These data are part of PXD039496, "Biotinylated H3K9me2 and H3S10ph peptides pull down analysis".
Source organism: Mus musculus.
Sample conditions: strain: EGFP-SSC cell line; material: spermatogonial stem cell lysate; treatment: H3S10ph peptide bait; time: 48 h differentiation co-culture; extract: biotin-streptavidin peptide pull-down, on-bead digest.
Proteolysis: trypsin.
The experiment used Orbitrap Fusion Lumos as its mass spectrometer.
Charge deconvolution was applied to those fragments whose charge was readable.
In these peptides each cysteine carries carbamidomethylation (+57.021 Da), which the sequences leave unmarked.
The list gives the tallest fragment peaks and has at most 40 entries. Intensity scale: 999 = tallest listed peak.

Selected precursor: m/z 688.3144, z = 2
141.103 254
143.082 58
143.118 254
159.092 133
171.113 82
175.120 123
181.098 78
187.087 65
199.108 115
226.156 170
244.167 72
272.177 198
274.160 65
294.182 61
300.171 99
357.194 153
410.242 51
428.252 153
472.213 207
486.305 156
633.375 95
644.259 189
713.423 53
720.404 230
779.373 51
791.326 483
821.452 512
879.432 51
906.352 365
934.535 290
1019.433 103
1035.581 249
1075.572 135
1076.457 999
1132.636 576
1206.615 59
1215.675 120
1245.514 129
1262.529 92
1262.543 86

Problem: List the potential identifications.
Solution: {"IWGLDFGDCHR": "very high, 99%"}

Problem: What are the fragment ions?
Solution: 175.120 (y(1)); 472.213 (y(3)); 644.259 (y(5)); 791.326 (y(6)); 906.352 (y(7)); 1019.433 (y(8)); 1076.457 (y(9)); 1262.543 (y(10)); 300.171 (b(2)); 357.194 (b(3)); 1245.514 (y(10)-NH3); 272.177 (a(2)); 143.118 (int. GL-CO); 171.113 (int. GL); 159.092 (imm W)

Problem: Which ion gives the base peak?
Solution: Peak at m/z 1076.457, assigned y(9): the last 9 residues (GLDFGDCHR), charge 1+.

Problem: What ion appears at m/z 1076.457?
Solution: mz=1076.457; ion=y(9); description=the last 9 residues (GLDFGDCHR), charge 1+